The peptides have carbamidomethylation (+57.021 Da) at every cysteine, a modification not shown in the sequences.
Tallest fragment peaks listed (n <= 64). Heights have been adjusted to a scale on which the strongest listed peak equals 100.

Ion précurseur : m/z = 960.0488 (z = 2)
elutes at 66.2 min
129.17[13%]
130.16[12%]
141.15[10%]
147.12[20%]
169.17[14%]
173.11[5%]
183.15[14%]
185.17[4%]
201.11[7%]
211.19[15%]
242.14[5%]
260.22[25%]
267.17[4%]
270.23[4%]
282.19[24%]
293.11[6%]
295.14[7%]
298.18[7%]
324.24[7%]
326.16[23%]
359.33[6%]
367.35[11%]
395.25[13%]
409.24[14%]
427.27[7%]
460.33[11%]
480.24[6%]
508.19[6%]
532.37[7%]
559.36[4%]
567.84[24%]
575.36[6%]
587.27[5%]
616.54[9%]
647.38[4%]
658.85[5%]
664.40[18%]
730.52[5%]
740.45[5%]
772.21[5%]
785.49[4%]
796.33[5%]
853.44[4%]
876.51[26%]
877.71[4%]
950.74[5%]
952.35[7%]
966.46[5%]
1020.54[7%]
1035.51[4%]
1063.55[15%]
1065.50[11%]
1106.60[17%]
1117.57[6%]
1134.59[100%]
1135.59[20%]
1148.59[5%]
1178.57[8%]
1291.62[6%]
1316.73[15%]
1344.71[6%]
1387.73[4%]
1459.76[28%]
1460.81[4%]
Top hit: APLIIRPDSGNPLDTVLK 99%
Chemical formula: C86H147N23O26
Monoisotopic mass: 1918.0888 Da
Backbone bonds with an ion: 13 of 17
Neutral mass: 1918.083 Da
Marked peaks:
129.17,y(1)-H2O+
141.15,a(2)+
147.12,y(1)+
169.17,b(2)+
242.14,y(2)-H2O+
260.22,y(2)+
282.19,b(3)+
359.33,y(3)+
367.35,a(4)+
395.25,b(4)+
460.33,y(4)+
567.84,b(11)++
575.36,y(5)+
616.54,b(12)++
647.38,b(6)-NH3+
664.40,b(6)+
785.49,y(7)+
876.51,b(8)+
1020.54,b(10)+
1106.60,a(11)+
1117.57,b(11)-NH3+
1134.59,b(11)+
1135.59,b(11)+ 13C
1316.73,a(13)+
1344.71,b(13)+
1459.76,b(14)+
1460.81,b(14)+ 13C

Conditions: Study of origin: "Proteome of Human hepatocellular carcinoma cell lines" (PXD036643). Organism(s): Homo sapiens. Recorded for this sample: run type: fraction series; strain: HCCLM3; material: cultured cells; health: hepatocellular carcinoma; medium: DMEM with 10% fetal bovine serum; extract: whole-cell lysate tryptic peptides, high-pH reversed-phase fractionated; fraction: 6. Proteins were proteolysed with trypsin. These are HCD spectra acquired on Q Exactive HF. Low-resolution MS/MS; allow 0.5 m/z on fragment masses.